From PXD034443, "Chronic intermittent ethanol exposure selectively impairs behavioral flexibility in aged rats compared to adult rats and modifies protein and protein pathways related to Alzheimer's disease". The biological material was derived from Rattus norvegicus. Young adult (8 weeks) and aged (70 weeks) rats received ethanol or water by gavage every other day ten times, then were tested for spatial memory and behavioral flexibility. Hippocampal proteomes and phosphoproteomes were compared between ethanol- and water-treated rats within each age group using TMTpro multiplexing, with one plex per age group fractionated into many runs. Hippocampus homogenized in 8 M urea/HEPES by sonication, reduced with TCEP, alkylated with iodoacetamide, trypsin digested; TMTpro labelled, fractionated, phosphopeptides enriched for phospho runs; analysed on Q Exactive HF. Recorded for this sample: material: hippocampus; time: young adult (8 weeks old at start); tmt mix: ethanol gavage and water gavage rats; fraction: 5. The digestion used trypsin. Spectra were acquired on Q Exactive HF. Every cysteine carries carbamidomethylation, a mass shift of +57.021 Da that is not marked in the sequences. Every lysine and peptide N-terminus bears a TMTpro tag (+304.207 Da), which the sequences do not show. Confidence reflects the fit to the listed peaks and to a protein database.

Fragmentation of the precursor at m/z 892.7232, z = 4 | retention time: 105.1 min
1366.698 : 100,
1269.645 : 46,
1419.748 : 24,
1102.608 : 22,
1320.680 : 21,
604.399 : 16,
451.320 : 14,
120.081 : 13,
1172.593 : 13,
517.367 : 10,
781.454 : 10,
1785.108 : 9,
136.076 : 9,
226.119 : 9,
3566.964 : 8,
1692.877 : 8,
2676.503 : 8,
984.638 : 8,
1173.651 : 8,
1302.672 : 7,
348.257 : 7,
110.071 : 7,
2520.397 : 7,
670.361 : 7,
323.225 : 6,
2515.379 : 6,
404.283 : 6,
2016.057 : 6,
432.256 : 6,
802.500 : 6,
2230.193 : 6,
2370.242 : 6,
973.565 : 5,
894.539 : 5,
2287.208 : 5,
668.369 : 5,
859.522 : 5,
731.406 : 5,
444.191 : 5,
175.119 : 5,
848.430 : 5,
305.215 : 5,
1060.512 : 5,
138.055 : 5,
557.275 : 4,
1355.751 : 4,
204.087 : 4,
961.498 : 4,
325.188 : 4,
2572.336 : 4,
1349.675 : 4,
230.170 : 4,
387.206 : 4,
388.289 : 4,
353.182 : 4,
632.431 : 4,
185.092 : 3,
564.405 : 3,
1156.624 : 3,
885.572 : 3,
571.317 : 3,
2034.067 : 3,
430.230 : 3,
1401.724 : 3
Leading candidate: VISPTGNEAM[Oxidation]VPSVCLLIPPPNTEAIDVASR (confident, 99%)
Modifications: oxidation on M10
Chemical formula: C149[13C]7H260N38[15N]2O50S2
Calculated monoisotopic mass: 3566.8649 Da
Share of listed intensity explained: 63%
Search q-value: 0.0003
Species: Rattus norvegicus
Measured neutral mass: 3566.864 Da
Peak assignments:
175.119,y1
432.256,y4
731.406,y7
961.498,y9
1172.593,y11
1269.645,y12
1366.698,y13
404.283,b1
517.367,b2
604.399,b3
802.500,b5
859.522,b6
973.565,b7
1102.608,b8
1173.651,b9
1320.680,b10
1419.748,b11
1349.675,y13-17
2034.067,y19-18
2230.193,y21-18
1156.624,b9-17
1302.672,b10-18
1355.751,b11-64
185.092,internal SP
387.206,internal CLL
444.191,internal PSVC
557.275,internal PSVCL
670.361,internal PSVCLL
305.215,cleaved tag